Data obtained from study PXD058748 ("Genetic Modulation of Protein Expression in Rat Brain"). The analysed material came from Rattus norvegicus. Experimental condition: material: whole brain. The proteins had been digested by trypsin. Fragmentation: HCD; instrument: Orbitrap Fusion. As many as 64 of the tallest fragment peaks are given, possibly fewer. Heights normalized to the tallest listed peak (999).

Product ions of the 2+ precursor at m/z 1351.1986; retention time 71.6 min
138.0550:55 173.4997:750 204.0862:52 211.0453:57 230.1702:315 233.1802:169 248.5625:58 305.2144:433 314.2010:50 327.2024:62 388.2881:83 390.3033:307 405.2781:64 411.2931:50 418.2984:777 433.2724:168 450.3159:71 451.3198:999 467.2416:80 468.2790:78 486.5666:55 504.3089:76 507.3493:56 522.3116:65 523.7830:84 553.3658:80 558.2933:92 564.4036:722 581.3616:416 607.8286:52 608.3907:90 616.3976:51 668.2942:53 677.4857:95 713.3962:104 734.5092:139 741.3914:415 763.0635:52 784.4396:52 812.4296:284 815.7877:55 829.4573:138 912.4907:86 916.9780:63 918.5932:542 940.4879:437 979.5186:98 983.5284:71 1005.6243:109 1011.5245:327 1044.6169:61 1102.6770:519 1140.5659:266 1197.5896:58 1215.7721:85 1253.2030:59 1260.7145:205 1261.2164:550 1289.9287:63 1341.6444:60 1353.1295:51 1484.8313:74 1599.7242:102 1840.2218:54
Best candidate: [TMTpro]-LYC[Carbamidomethyl]AQAEGGSEEPSPSGILK[TMTpro]
ID confidence: confident
PTMs: a TMTpro tag on the N-terminus, carbamidomethylation on C3 and a TMTpro tag on K20; Calculated monoisotopic mass: 2700.3926 Da; Mass error: -3.7 ppm; Explained intensity: 63%; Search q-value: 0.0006; Measured neutral mass: 2700.383 Da; Residues the ladder does not order: G9-S10, P15-S16
Fragment matches:
305.21,whole tag
390.30,a_1+
418.30,b_1+
451.32,y_1+
468.28,int. PSGIL
553.37,a_2+
564.40,y_2+
581.36,b_2+
677.49,y_3+
713.40,a_3+
734.51,y_4+
741.39,b_3+
784.44,a_4+
812.43,b_4+
912.49,a_5+
918.59,y_6+
940.49,b_5+
983.53,a_6+
1005.62,y_7+
1011.52,b_6+
1102.68,y_8+
1140.57,b_7+
1197.59,b_8+
1341.64,b_10+
1599.72,b_12+